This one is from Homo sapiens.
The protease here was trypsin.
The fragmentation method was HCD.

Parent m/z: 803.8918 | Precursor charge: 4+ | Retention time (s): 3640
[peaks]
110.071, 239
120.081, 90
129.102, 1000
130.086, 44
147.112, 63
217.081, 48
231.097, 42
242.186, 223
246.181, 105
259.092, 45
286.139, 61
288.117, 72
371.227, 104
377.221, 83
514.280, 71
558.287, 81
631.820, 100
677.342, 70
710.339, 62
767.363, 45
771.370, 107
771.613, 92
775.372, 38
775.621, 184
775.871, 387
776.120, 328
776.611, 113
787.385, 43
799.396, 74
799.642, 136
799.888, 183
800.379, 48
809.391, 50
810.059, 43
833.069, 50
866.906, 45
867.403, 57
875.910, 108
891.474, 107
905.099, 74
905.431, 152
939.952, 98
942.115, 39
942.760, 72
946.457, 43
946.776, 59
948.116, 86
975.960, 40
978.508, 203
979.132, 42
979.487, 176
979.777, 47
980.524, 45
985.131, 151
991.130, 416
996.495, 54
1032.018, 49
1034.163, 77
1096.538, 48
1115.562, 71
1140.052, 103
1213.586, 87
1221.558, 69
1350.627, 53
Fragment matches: y1 147.112, y2 246.181, y3 377.221, y4 514.280, y5 677.342, y7 891.474, y8 978.508, y9 1115.562, y9^2 558.287, y10^2 631.820, y14^2 875.910, y15^2 939.952, y16^2 996.495, y17^2 1032.018, y18^2 1096.538, y19^2 1140.052, y20^2 1213.586, y20^3 809.391, y21^3 833.069, y23^3 905.099, y24^3 948.116, y25^3 991.130, y26^4 775.621, b2 242.186, b3 371.227, b7 787.385, b11 1221.558, b17^2 975.960, y1-H2O 129.102, y1-NH3 130.086, y14-H2O^2 866.906, y14-NH3^2 867.403, prec-H2O^4 799.396, prec-NH3^4 799.642, int(ES) 217.081, int(ET) 231.097, int(EE) 259.092, int(SEA) 288.117, H immonium 110.071, F immonium 120.081, y26^4+i 775.871, y26^4+2i 776.120, prec-NH3^4+i 799.888, y23^3+i 905.431
Best hit: IKEESEAFSEALKEETEFHSTLYHMVK (99%)
Chemical formula: C143H218N34O48S
Precursor mass error: -0.1 ppm
Explained intensity: 80%
Bonds covered: 21 of 26
Protein match: Dynein axonemal intermediate chain 7 (DNAI7, Q6TDU7)
Precursor neutral mass: 3211.538 Da
Order not shown by the fragments: S5-E6, E14-E17, T21-L22